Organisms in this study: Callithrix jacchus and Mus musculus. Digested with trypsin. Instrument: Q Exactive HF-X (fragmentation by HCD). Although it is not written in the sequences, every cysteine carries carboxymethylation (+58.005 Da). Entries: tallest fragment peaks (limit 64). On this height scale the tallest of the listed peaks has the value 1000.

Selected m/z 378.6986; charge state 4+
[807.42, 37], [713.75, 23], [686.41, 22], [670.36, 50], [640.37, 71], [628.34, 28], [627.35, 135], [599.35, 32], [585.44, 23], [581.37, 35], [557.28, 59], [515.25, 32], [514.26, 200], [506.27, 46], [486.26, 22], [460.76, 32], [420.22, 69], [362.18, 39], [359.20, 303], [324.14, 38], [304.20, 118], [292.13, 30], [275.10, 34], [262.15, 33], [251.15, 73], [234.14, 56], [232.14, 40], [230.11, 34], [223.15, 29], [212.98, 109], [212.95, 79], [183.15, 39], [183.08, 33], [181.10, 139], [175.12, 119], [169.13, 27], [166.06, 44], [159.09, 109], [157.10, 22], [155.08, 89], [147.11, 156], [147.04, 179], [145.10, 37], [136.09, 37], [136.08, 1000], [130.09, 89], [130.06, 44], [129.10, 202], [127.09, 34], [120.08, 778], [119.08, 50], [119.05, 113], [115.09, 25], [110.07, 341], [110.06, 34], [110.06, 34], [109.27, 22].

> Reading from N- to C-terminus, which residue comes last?
K, lysine.

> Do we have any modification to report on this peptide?
No modifications to list.

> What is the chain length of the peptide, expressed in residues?
Peptide length = 12 residues.

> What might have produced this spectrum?
1) YQATQLHLHWSK - 99%

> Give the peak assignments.
110.07 [immonium H], 129.10 [y1-H2O+], 130.09 [y1-NH3+], 136.08 [immonium Y], 147.11 [y1+], 159.09 [immonium W], 234.14 [y2+], 275.10 [b2-NH3+], 292.13 [b2+], 420.22 [y3+], 460.76 [y7++], 557.28 [y4+], 670.36 [y5+], 807.42 [y6+]